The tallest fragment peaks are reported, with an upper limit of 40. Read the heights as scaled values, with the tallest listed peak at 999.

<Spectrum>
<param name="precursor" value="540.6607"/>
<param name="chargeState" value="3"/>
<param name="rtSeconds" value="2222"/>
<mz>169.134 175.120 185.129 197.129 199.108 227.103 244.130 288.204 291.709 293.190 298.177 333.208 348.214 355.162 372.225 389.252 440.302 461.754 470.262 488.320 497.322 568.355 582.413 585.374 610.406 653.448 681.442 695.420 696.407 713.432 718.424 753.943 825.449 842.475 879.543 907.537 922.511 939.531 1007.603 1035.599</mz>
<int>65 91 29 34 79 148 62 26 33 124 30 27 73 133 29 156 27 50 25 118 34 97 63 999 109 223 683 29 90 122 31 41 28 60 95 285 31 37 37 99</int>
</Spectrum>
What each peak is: {"175.120": "y1", "288.204": "y2", "389.252": "y3", "488.320": "y4", "585.374": "y5", "293.190": "y5++", "713.432": "y6", "842.475": "y7", "939.531": "y8", "718.424": "y13++", "753.943": "y14++", "185.129": "b2", "440.302": "b4", "497.322": "b5", "610.406": "b6", "681.442": "b7", "907.537": "b9", "1035.599": "b10", "372.225": "y3-NH3", "695.420": "y6-H2O", "696.407": "y6-NH3", "348.214": "y6-H2O++", "825.449": "y7-NH3", "461.754": "y8-NH3++", "582.413": "a6", "653.448": "a7", "879.543": "a9", "1007.603": "a10", "169.134": "internal PV-CO", "197.129": "internal PV", "199.108": "internal PE-CO", "227.103": "internal PE", "298.177": "internal PVT", "355.162": "internal PEQ"}
Possible peptides:
* IAVRGLAPEQPVTLR (confidence 99%)
Mods: none
Molecular formula: C72H126N22O20
Calculated mass: 1618.9519 Da
Precursor error: +5.2 ppm
Intensity explained: 94%
Observed mass: 1618.960 Da

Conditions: This one is from Homo sapiens. The digest was prepared with trypsin. How were the ions fragmented? By HCD.